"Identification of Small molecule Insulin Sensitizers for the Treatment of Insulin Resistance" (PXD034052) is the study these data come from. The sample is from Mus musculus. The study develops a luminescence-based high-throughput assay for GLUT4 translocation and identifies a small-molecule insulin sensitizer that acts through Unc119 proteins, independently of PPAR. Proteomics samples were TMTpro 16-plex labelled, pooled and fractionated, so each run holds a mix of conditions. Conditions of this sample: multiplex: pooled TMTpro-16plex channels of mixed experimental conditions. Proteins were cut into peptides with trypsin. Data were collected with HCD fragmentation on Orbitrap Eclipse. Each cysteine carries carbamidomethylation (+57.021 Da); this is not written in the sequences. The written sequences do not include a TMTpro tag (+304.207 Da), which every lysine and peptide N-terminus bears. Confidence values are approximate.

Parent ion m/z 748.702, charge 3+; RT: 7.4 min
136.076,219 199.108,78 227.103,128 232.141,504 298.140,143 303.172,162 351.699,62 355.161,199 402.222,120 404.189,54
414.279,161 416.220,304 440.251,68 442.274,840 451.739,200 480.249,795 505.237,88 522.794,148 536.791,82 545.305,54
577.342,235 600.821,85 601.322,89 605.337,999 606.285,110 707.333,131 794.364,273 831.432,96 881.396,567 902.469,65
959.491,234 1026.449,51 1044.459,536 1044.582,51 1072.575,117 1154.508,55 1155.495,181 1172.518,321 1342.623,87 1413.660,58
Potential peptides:
1. HYPEAGIQYSSTTTGDGR (99%)
Mods: only the fixed ones | Intensity explained: 96% | Protein match: NADH dehydrogenase [ubiquinone] 1 alpha subcomplex subunit 10, mitochondrial (Ndufa10, Q99LC3) | Residues: 85-102 | Taxon: Mus musculus | Order taken from the database: G15-D16, G17-R18
Interpreted peaks:
136.076  immonium Y
199.108  int(PE-CO)
227.103  int(PE)
232.141  y2
298.140  int(PEA)
303.172  b2++
351.699  b3++
355.161  int(PEAG)
404.189  y4
414.279  a1
416.220  b4++
442.274  b1
451.739  b5++
480.249  b6++
505.237  y5
536.791  b7++
577.342  a2
600.821  b8++
601.322  b8++ isotope
605.337  b2
606.285  y6
707.333  y7
794.364  y8
831.432  b4
881.396  y9
902.469  b5
959.491  b6
1026.449  y10-H2O
1044.459  y10
1044.582  a7
1072.575  b7
1154.508  y11-H2O
1155.495  y11-NH3
1172.518  y11
1342.623  y13
1413.660  y14